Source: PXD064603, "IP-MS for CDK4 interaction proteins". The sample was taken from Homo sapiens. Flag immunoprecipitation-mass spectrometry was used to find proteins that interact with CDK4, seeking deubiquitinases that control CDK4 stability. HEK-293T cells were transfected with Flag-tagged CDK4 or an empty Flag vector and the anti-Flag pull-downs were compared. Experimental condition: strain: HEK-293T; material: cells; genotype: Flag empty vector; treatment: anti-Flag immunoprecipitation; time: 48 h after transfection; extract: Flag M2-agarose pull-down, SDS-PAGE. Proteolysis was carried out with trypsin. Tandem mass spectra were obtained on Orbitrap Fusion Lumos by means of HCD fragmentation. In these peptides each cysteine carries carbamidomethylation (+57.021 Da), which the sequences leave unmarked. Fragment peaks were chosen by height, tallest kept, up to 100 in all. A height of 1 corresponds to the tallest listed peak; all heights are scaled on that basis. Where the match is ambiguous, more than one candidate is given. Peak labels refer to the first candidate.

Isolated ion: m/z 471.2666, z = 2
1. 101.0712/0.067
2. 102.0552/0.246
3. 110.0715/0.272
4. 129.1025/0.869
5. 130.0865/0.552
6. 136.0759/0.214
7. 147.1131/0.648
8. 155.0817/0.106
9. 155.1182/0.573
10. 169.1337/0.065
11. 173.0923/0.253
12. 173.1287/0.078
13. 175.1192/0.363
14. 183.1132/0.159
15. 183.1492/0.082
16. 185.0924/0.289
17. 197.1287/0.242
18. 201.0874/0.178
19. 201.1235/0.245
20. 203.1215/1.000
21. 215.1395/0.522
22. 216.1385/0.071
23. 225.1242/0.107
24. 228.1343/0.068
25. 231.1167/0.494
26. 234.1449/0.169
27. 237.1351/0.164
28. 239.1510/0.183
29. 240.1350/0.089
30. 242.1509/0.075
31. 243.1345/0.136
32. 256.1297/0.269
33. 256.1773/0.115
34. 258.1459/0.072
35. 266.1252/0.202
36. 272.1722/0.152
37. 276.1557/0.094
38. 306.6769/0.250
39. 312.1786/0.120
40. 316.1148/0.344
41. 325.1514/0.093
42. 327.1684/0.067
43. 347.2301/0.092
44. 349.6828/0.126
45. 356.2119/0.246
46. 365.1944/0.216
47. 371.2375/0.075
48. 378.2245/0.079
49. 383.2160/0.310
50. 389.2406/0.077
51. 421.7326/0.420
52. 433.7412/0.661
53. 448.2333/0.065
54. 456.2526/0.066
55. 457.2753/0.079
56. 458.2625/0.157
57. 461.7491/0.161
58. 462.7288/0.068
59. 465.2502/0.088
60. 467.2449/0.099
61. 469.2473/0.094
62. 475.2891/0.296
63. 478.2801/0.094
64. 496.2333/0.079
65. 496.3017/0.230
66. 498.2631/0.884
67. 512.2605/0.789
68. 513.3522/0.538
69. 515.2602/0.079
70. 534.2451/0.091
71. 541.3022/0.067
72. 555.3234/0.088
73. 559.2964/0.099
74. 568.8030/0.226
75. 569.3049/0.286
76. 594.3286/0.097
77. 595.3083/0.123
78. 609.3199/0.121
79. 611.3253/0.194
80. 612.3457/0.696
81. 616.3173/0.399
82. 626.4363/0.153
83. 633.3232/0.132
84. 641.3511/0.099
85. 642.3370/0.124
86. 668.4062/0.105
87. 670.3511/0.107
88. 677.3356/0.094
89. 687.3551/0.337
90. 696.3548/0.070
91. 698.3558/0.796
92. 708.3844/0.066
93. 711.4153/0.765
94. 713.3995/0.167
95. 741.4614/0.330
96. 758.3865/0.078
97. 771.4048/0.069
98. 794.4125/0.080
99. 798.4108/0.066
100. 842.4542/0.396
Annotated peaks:
* 101.0712 = imm. Q
* 110.0715 = imm. H
* 129.1025 = y1-H2O
* 130.0865 = y1-NH3
* 147.1131 = y1
* 203.1215 = a2
* 231.1167 = b2
* 234.1449 = y2
* 306.6769 = y5 2+
* 312.1786 = b3-H2O
* 347.2301 = y3
* 356.2119 = y6 2+
* 365.1944 = int(VHQ)
* 421.7326 = y7 2+
* 457.2753 = y4-H2O
* 458.2625 = y4-NH3
* 467.2449 = b4
* 475.2891 = y4
* 478.2801 = int(VHQL)
* 496.2333 = int(MVHQ)
* 595.3083 = b5
* 612.3457 = y5
* 708.3844 = b6
* 711.4153 = y6
* 842.4542 = y7
Best candidate: VMVHQLSK (99%)
Elemental formula: C41H72N12O11S
Theoretical neutral mass: 940.5164 Da
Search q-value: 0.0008
Observed mass: 940.519 Da